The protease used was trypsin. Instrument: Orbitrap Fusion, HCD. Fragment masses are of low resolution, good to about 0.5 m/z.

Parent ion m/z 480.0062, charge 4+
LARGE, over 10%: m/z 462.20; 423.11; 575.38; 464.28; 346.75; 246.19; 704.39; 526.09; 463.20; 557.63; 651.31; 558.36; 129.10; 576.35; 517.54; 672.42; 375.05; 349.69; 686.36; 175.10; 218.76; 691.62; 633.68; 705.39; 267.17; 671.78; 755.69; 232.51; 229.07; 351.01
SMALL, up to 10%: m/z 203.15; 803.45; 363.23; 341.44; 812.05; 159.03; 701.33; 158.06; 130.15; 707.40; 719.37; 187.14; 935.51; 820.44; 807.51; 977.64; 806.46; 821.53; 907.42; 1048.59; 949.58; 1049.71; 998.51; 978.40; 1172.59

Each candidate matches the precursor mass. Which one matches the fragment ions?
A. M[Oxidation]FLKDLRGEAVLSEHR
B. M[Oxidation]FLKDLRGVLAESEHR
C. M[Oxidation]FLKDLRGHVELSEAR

C; M[Oxidation]FLKDLRGHVELSEAR. Count the b and y ions that match: 10 for A, 10 for B and 16 for C.

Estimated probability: 0.99
Marked peaks:
158.06: y(1)-NH3
175.10: y(1)
229.07: y(2)-NH3
246.19: y(2)
267.17: a(2)
375.05: y(3)
423.11: y(11)^3
462.20: y(4)
463.20: y(4) 13C
557.63: b(9)^2
575.38: y(5)
576.35: y(5) 13C
633.68: y(11)^2
651.31: b(5)
671.78: b(11)^2
686.36: y(6)-H2O
691.62: y(12)^2
704.39: y(6)
705.39: y(6) 13C
719.37: b(12)-H2O^2
755.69: y(13)^2
803.45: y(7)
812.05: y(14)^2
977.64: b(8)